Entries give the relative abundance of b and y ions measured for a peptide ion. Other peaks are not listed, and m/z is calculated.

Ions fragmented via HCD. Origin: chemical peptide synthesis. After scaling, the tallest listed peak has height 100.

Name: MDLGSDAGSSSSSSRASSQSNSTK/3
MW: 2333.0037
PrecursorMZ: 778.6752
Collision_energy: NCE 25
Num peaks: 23
247.075 38 b2
248.160 1 y2
360.159 18 b3
417.180 6 b4
504.212 6 b5
536.267 1 y5
619.239 6 b6
620.300 1 y12 2+
663.816 2 y13 2+
664.326 3 y6
690.276 6 b7
707.332 5 y14 2+
747.298 2 b8
750.848 11 y15 2+
751.358 10 y7
794.364 13 y16 2+
822.875 66 y17 2+
858.393 40 y18 2+
915.907 43 y19 2+
959.423 38 y20 2+
987.933 100 y21 2+
1044.475 31 y22 2+
1101.989 21 y23 2+

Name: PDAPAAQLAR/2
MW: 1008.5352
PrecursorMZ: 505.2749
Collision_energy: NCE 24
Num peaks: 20
175.119 3 y1
213.087 56 b2
246.156 3 y2
284.124 83 b3
359.240 4 y3
363.716 30 y7 2+
381.177 3 b4
399.235 29 y8 2+
452.214 4 b5
456.749 1 y9 2+
487.299 6 y4
523.251 2 b6
558.336 10 y5
629.373 12 y6
651.310 1 b7
726.426 100 y7
764.394 1 b8
797.463 33 y8
835.431 1 b9
912.490 22 y9

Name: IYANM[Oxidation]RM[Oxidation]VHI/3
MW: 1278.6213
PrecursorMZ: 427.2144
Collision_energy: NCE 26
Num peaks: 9
132.102 4 y1
269.161 13 y2
277.155 8 b2
409.704 1 y6 2+
462.235 1 b4
466.726 7 y7 2+
502.244 77 y8 2+
574.771 5 b9 2+
583.776 100 y9 2+

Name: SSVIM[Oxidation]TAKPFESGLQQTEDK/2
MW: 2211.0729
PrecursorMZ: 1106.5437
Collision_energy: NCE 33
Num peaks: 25
147.113 3 y1
175.071 2 b2
262.140 19 y2
274.140 28 b3
387.224 20 b4
391.182 10 y3
492.230 22 y4
534.259 5 b5
620.289 10 y5
635.307 4 b6
706.344 5 b7
748.347 14 y6
753.875 4 y13 2+
789.394 3 y14 2+
861.431 2 y7
913.435 9 y16 2+
918.453 12 y8
969.977 4 y17 2+
1005.485 19 y9
1134.527 5 y10
1281.596 3 y11
1378.649 100 y12
1506.743 18 y13
1577.781 4 y14
1678.828 3 y15

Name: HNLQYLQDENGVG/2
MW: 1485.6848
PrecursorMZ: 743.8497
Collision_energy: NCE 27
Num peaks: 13
175.108 6 y2
232.129 4 y3
252.109 9 b2
365.193 7 b3
493.252 21 b4
656.315 22 b5
656.799 100 b11 2+
769.399 32 b6
897.458 26 b7
1012.485 14 b8
1141.527 13 b9
1255.570 6 b10
1312.592 34 b11

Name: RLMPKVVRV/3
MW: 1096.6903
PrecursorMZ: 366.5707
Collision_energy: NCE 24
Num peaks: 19
201.120 2 b3 2+
236.666 10 y4 2+
270.192 21 b2
274.187 8 y2
300.713 1 y5 2+
313.694 8 b5 2+
349.240 23 y6 2+
363.228 20 b6 2+
373.256 63 y3
401.233 100 b3
412.762 1 b7 2+
414.760 1 y7 2+
471.302 1 y8 2+
472.324 97 y4
498.286 5 b4
600.419 17 y5
626.381 25 b5
697.472 11 y6
828.512 1 y7

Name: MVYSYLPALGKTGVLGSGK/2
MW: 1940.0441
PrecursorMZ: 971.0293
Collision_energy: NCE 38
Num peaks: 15
147.113 17 y1
204.134 10 y2
231.116 49 b2
291.166 9 y3
348.188 23 y4
394.180 7 b3
461.272 26 y5
481.212 8 b4
617.362 26 y7
718.409 32 y8
846.504 9 y9
903.526 35 y10
1016.610 19 y11
1184.700 100 y13
1297.784 6 y14

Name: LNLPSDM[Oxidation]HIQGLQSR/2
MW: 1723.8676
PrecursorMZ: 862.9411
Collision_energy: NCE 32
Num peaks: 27
175.119 6 y1
228.134 88 b2
262.151 8 y2
341.218 11 b3
390.210 11 y3
469.762 4 y8 2+
503.294 5 y4
543.280 9 y9 2+
560.315 29 y5
600.793 4 y10 2+
644.309 5 y11 2+
688.374 47 y6
692.836 100 y12 2+
749.378 19 y13 2+
787.365 2 b7
801.458 27 y7
806.399 3 y14 2+
924.424 5 b8
938.517 22 y8
1037.508 3 b9
1085.552 8 y9
1165.567 3 b10
1200.579 3 y10
1287.611 6 y11
1335.673 1 b12
1384.664 31 y12
1497.748 2 y13

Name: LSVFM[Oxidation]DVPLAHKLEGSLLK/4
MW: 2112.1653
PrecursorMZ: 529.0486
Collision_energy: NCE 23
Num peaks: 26
147.113 1 y1
187.144 1 y3 2+
201.123 7 b2
300.192 1 b3
435.934 32 y12 3+
447.260 2 b4
468.957 8 y13 3+
507.300 1 y14 3+
512.811 2 y9 2+
517.334 1 y5
548.330 4 y10 2+
556.311 3 y15 3+
594.296 2 b5
604.872 4 y11 2+
605.334 18 y16 3+
638.357 21 y17 3+
646.377 1 y6
653.398 100 y12 2+
667.368 16 y18 3+
702.932 1 y13 2+
709.323 19 b6
759.461 1 y7
760.446 3 y14 2+
808.391 3 b7
833.963 2 y15 2+
907.498 1 y16 2+

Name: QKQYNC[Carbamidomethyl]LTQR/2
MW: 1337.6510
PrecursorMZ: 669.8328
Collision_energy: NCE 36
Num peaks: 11
175.119 23 y1
257.161 10 b2
303.178 12 y2
385.219 10 b3
404.225 26 y3
517.309 18 y4
605.803 8 y9 2+
677.340 34 y5
791.383 63 y6
954.446 97 y7
1082.505 100 y8

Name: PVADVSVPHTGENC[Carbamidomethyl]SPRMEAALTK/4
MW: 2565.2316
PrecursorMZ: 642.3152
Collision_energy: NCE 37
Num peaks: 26
147.113 75 y1
197.128 97 b2
248.160 90 y2
268.166 51 b3
361.245 17 y3
383.193 60 b4
432.282 7 y4
451.740 7 b9 2+
482.261 12 b5
503.319 8 y5
552.298 8 y10 2+
569.293 17 b6
601.282 27 y16 3+
601.953 18 b17 3+
633.633 24 y17 3+
689.334 11 y12 2+
753.856 10 y13 2+
782.366 23 y14 2+
824.375 19 b16 2+
832.890 57 y15 2+
901.420 37 y16 2+
902.426 17 b17 2+
949.946 100 y17 2+
1377.661 10 y12
1563.725 10 y14
1664.773 17 y15

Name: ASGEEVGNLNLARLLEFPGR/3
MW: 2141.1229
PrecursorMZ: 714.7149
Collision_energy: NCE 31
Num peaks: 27
159.076 9 b2
175.119 2 y1
216.098 1 b3
329.193 2 y3
345.140 6 b4
474.183 5 b5
476.262 7 y4
494.290 1 y8 2+
529.809 4 y9 2+
573.251 3 b6
586.351 2 y10 2+
605.304 3 y5
643.372 9 y11 2+
656.336 1 b13 2+
699.914 8 y12 2+
718.388 2 y6
756.936 11 y13 2+
785.447 100 y14 2+
831.472 1 y7
834.981 47 y15 2+
857.400 1 b9
899.502 37 y16 2+
956.002 1 b18 2+
964.023 5 y17 2+
984.513 1 b19 2+
992.534 17 y18 2+
1036.050 2 y19 2+

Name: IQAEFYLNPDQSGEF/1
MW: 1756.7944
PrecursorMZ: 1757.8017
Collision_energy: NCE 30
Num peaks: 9
242.150 10 b2
313.187 9 b3
442.230 10 b4
567.241 12 y5
752.361 21 b6
779.321 100 y7
865.445 9 b7
893.364 17 y8
979.488 11 b8

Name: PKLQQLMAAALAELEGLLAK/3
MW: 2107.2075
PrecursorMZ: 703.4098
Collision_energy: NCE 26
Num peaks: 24
147.113 14 y1
218.150 10 y2
331.234 14 y3
455.763 9 b8 2+
491.281 32 b9 2+
501.340 41 y5
526.800 50 b10 2+
528.819 12 y10 2+
583.342 37 b11 2+
618.860 22 b12 2+
630.382 55 y6
683.382 38 b13 2+
708.440 12 b6
743.466 41 y7
872.509 81 y8
889.498 16 b17 2+
910.518 15 b8
943.546 100 y9
981.555 20 b9
981.558 20 b19 2+
1052.592 31 b10
1056.630 32 y10
1127.667 15 y11
1165.676 9 b11